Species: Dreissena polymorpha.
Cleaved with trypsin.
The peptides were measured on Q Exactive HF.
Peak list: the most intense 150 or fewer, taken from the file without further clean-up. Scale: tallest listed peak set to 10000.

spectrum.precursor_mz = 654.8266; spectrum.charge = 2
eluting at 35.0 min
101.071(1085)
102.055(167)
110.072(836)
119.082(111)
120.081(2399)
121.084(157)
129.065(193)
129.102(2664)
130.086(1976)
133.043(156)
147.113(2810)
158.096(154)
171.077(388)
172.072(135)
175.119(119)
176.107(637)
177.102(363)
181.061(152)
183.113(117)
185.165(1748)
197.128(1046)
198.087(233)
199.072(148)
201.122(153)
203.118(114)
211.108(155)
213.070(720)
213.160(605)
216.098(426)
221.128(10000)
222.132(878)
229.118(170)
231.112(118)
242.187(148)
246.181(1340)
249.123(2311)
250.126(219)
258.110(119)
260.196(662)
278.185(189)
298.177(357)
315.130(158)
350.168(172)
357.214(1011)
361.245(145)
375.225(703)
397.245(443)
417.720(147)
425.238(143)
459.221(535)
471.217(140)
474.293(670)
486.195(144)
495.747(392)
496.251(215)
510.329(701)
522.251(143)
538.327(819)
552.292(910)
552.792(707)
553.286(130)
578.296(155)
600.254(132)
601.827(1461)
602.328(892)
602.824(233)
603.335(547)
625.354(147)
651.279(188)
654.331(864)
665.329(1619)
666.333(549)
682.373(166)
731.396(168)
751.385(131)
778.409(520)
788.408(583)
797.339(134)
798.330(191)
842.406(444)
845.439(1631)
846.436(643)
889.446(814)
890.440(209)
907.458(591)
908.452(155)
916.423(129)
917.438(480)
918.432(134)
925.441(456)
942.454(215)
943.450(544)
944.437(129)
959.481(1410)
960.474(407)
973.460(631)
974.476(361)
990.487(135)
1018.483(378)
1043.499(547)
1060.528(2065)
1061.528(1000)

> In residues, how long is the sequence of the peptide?
Peptide length = 12 residues.

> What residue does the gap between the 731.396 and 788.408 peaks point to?
The spacing of 57.012 matches glycine (G), whose residue mass is 57.021.

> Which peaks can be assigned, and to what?
101.071 immonium Q, 102.055 immonium E, 120.081 immonium F, 121.084 immonium F 13C, 129.102 y(1)-H2O, 130.086 y(1)-NH3, 147.113 y(1), 172.072 int NG, 198.087 int TN-H2O, 201.122 int EV-CO, 211.108 int EV-H2O, 216.098 int TN, 221.128 a(2), 222.132 a(2) 13C, 229.118 int EV, 231.112 b(2)-H2O, 246.181 y(2), 249.123 b(2), 250.126 b(2) 13C, 258.110 int QE, 315.130 int GQE, 350.168 b(3), 357.214 y(3)-H2O, 375.225 y(3), 474.293 y(4), 522.251 y(10)-NH3(2+), 731.396 y(6), 788.408 y(7), 845.439 y(8), 846.436 y(8) 13C, 916.423 b(9)-H2O, 942.454 y(9)-NH3, 959.481 y(9), 1043.499 y(10)-NH3, 1060.528 y(10), 1061.528 y(10) 13C

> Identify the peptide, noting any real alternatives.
{"TFTNGGQEVEVK": 0.99}

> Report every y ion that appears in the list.
y1, y2, y3, y4, y6, y7, y8, y9 and y10.

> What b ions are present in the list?
b2 and b3.

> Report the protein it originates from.
Uncharacterized protein (DPMN_144867, A0A9D4F405), residues 90 to 101.

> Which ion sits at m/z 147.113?
The identity of the m/z 147.113 peak is y(1): the last residue (K), charge 1+.